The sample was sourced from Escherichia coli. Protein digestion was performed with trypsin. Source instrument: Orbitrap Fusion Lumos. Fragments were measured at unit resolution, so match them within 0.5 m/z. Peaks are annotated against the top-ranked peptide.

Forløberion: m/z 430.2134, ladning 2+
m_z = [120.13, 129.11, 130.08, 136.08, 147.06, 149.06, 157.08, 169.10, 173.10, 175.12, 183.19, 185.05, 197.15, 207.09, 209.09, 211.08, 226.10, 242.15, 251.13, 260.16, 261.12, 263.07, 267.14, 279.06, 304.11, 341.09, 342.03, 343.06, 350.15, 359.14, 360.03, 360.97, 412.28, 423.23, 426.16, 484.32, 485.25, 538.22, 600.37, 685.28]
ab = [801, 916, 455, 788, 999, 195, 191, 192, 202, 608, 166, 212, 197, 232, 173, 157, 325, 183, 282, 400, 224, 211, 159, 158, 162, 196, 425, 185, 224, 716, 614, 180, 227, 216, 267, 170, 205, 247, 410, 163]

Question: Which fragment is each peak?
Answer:
Imm-F	120.13
y1-H2O	129.11
Imm-Y	136.08
y1 or a2	147.06
b2-H2O	157.08
b2	175.12
y2-H2O	242.15
y2	260.16
b3-H2O	304.11
y3	423.23
y4	538.22
y5	685.28

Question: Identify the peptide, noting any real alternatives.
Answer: SSFDYLK
Reliability: high, 99%

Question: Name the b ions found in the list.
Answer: b2.

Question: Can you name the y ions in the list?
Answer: y2, y3, y4 and y5.

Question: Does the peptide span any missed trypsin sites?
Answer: Zero missed sites.

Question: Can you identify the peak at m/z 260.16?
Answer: The ion observed at m/z 260.16 is y2. It represents the last 2 residues (LK), charge 1+.